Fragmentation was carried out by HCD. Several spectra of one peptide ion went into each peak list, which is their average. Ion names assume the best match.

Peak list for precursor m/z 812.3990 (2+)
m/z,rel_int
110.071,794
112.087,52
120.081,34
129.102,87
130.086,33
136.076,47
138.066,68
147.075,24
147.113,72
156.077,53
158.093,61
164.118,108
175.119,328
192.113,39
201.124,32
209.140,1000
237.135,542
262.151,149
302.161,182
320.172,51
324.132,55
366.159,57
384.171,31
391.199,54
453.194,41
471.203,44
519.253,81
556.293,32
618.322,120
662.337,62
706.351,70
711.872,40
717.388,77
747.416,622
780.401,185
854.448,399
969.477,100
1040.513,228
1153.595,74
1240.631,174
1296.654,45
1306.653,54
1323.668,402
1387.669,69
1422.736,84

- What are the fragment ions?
  110.071: imm(H)
112.087: imm(R-NH3)
158.093: y1-NH3
175.119: y1
201.124: int(SI)
209.140: a2
237.135: b2
262.151: y2
320.172: b3-CH4SO
324.132: int(ADH)
366.159: b3-H2O
384.171: b3
453.194: b4-H2O
471.203: b4
519.253: y4
618.322: y5
706.351: b7-CH4SO
717.388: y6
780.401: p-CH4SO++
854.448: y7
969.477: y8
1040.513: y9
1153.595: y10
1240.631: y11
1323.668: y12-CH4SO
1387.669: y12
1422.736: y13-CH4SO

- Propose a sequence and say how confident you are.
  HVM[Oxidation]SIADHVVQESR - 99%

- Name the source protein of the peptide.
  Ribosomal silencing factor RsfS (rsfS, P0AAT6), residues 47 to 60.

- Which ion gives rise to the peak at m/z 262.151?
  The ion y2 accounts for m/z 262.151: the last 2 residues (SR), charge 1+.

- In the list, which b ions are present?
  b2, b3 and b4.

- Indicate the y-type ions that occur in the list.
  y1, y2, y4, y5, y6, y7, y8, y9, y10, y11 and y12.